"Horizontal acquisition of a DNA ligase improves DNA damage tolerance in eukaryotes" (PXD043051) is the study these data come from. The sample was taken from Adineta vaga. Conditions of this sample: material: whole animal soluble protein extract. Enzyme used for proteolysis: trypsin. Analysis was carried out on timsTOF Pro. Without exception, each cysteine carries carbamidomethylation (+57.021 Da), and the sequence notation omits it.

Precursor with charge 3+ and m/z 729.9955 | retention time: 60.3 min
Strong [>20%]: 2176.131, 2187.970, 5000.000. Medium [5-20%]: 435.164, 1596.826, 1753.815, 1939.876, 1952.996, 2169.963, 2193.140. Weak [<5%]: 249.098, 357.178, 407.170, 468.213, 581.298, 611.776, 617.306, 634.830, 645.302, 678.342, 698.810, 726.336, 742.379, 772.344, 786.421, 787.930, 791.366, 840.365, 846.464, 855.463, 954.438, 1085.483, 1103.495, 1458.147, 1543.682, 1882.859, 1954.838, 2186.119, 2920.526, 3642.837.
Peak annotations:
y6	726.34
y8	954.44
y9	1085.48
y10++	611.78
y12++	698.81
y13	1543.68
y13++	772.34
y15	1753.82
y16	1882.86
y17	1939.88
b2	249.10
b4	435.16
b6	645.30
b10	1103.50
b17	1954.84
b15-NH3++	840.37
a4	407.17
a6	617.31
p	2187.97
Top hit: (-17.03)-QHGEPLFSSHMLDFSEESK 0.99
Mods: cyclisation to pyroglutamate on the N-terminus
Chemical formula: C96H138N24O33S
Monoisotopic mass: 2186.9579 Da
Mass error: +3.1 ppm
Intensity explained: 57%
Backbone bonds with an ion: 10 of 18
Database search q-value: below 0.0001
Observed mass: 2186.965 Da
Residues the ladder does not order: Q1-H2, P5-L6, L12-D13, F14-E17, S18-K19